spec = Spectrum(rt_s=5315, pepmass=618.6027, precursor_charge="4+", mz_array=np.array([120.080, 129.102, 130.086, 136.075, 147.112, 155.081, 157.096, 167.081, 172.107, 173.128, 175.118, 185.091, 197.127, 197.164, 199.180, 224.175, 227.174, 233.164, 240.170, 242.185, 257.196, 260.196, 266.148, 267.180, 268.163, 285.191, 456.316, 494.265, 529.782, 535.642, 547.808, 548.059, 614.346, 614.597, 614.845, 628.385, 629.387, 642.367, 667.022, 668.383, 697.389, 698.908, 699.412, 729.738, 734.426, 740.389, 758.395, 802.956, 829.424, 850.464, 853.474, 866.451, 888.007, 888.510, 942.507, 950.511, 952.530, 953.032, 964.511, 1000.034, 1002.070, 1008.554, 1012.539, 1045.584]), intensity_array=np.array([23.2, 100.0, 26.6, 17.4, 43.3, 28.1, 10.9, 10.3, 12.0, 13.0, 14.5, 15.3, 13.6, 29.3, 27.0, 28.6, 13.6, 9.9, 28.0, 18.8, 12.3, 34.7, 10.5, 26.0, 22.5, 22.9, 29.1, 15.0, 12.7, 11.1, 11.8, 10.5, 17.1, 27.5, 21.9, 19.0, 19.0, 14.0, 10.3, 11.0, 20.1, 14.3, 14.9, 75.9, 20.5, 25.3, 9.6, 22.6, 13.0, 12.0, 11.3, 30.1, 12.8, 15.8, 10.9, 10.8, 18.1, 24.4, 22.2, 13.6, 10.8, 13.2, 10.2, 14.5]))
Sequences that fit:
#1 [+43.0058]-KLPSVEGLHAIVVSDRDGVPVIK 99%
PTMs: carbamylation on the N-terminus | Chemical formula: C110H187N31O33 | Theoretical neutral mass: 2470.3908 Da | Precursor error: -3.7 ppm | Matched intensity: 64% | Backbone bonds with an ion: 13 of 22 | From protein: Ragulator complex protein LAMTOR3 (LAMTOR3, Q9UHA4) | Protein positions: 12-34 | Taxon: Homo sapiens | Observed mass: 2470.382 Da | Residues the ladder does not order: G7-L8, V12-V19, P20-V21
Peaks accounted for:
129.102	y1-H2O
130.086	y1-NH3
147.112	y1
157.096	internal GV
167.081	internal PS-H2O
172.107	b1
185.091	internal PS
197.127	internal VP
242.185	y2-H2O
257.196	a2
260.196	y2
267.180	b2-H2O
268.163	b2-NH3
285.191	b2
456.316	y4
494.265	b9-NH3²⁺
529.782	b10-NH3²⁺
535.642	y15³⁺
614.346	prec-NH3⁴⁺
614.597	prec-NH3⁴⁺+i
614.845	prec-NH3⁴⁺+2i
642.367	y12²⁺
668.383	y19³⁺
697.389	b6
698.908	y13²⁺
699.412	y13²⁺+i
729.738	y21³⁺
734.426	y14²⁺
802.956	y15²⁺
850.464	b8-NH3
888.007	y17²⁺
888.510	y17²⁺+i
952.530	y18²⁺
953.032	y18²⁺+i
1000.034	b19-NH3²⁺
1002.070	y19²⁺
1045.584	y20²⁺

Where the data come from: The specimen is from Homo sapiens. Sample details: run type: fraction series; strain: HEK293; material: cells; dose: 1 mg peptide; fraction: 03. Protein digestion was performed with trypsin. Fragmented using HCD.